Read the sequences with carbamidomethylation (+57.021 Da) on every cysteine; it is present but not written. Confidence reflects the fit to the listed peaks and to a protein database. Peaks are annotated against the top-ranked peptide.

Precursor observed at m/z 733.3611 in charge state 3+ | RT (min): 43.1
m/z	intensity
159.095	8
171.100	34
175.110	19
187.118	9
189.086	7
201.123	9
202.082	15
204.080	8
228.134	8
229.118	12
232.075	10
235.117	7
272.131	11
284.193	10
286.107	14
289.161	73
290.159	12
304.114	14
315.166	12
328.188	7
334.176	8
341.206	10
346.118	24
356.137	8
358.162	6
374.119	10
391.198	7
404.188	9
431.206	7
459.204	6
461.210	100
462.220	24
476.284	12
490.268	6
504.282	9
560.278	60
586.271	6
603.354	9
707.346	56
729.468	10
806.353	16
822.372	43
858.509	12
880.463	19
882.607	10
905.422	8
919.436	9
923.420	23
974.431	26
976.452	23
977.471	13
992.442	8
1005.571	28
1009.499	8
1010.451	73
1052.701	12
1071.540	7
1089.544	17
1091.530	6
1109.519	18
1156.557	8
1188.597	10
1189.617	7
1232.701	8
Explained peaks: y2 289.161, y3 404.188, y4 461.210, y5 560.278, y6 707.346, y7 822.372, y8 923.420, y9 1010.451, y10 1109.519, b3 284.193, b5 504.282, b6 603.354, b9 976.452, b10 1089.544, y2-NH3 272.131, y9-H2O 992.442, b10-H2O 1071.540, a5 476.284, int(ST) 189.086, int(VE-CO) 201.123, int(VE) 229.118, int(STD) 304.114, int(DLV) 328.188, int(LGY) 334.176, int(VEE) 358.162, int(EED) 374.119
Peptide call: GILGYVEEDLVSTDFVGDNR 99%
Molecular formula: C96H148N24O35
Matched intensity: 58%
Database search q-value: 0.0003
Neutral mass: 2197.061 Da

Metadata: Organism: Musa AAB Group. Experimental condition: material: fruit pulp; extract: phenol extraction, ammonium acetate precipitation, tryptic digest. Digest: trypsin. Acquisition was done on Q Exactive.